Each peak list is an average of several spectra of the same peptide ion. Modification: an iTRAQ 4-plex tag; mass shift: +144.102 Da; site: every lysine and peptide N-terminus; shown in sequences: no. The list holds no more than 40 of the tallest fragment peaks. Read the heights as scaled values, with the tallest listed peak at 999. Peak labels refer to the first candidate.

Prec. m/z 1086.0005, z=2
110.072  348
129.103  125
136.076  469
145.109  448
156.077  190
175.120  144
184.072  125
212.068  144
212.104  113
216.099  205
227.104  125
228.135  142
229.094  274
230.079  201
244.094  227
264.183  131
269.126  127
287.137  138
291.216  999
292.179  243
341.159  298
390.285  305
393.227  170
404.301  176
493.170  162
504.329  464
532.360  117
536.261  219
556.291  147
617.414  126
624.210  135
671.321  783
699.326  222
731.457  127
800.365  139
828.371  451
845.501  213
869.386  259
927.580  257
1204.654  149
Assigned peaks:
- 291.216: y1
- 390.285: y2
- 504.329: y3
- 617.414: y4
- 731.457: y5
- 845.501: y6
- 1204.654: y9
- 292.179: b1
- 393.227: b2
- 556.291: b3
- 671.321: b4
- 800.365: b5
- 869.386: b6-H3PO4
- 264.183: a1
- 228.135: internal NI
- 229.094: internal NN
- 230.079: internal DN
- 136.076: immonium Y
- 145.109: cleaved tag
Candidates:
#1 FTYDES(ph)PFDNNINVK (0.99)
Elemental formula: C89[13C]6H140N21[15N]2O33P
Calculated mass: 2169.9864 Da
Share of listed intensity explained: 59%
Cleavages seen: 12 of 14

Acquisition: The sample was sourced from Plasmodium falciparum. Ion dissociation was performed by HCD.